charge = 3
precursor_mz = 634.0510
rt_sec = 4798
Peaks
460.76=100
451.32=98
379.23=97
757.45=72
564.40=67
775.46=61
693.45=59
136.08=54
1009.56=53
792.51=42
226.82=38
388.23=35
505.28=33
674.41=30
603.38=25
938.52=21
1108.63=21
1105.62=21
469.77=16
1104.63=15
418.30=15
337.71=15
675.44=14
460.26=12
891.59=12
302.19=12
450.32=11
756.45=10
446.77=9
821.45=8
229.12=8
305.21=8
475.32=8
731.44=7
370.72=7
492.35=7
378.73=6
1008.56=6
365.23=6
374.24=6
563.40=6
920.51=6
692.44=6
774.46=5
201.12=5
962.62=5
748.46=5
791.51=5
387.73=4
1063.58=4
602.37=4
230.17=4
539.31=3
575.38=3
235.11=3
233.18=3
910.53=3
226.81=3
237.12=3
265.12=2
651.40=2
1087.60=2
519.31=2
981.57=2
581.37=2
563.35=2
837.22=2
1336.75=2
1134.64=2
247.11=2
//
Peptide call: [TMTpro]-LGQATYAVVELK[TMTpro]
Confidence: 99%
Modifications: a TMTpro tag on the N-terminus and a TMTpro tag on K12 | Calculated mass: 1899.1326 Da | Mass error: -0.8 ppm | Explained intensity: 57% | Measured neutral mass: 1899.131 Da | Order taken from the database: none
Peak annotations: immonium Y at 136.08 | internal VE-CO at 201.12 | internal VE at 229.12 | internal YA at 235.11 | internal TY-CO at 237.12 | internal TY-H2O at 247.11 | internal TY at 265.12 | tag ion at 305.21 | b1 at 418.30 | y1 at 451.32 | b2 at 475.32 | y7^2 at 563.35 | y2 at 564.40 | a3 at 575.38 | b3 at 603.38 | b4 at 674.41 | y3-H2O at 675.44 | y3 at 693.45 | b5-H2O at 757.45 | b5 at 775.46 | y4 at 792.51 | y5 at 891.59 | a6 at 910.53 | b6-H2O at 920.51 | b6 at 938.52 | y6 at 962.62 | a7 at 981.57 | b7 at 1009.56 | b8 at 1108.63 | b10 at 1336.75

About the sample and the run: Sample origin: Bdellovibrio bacteriovorus HD100. Protein cleavage by trypsin. Acquisition was done on Orbitrap Fusion Lumos.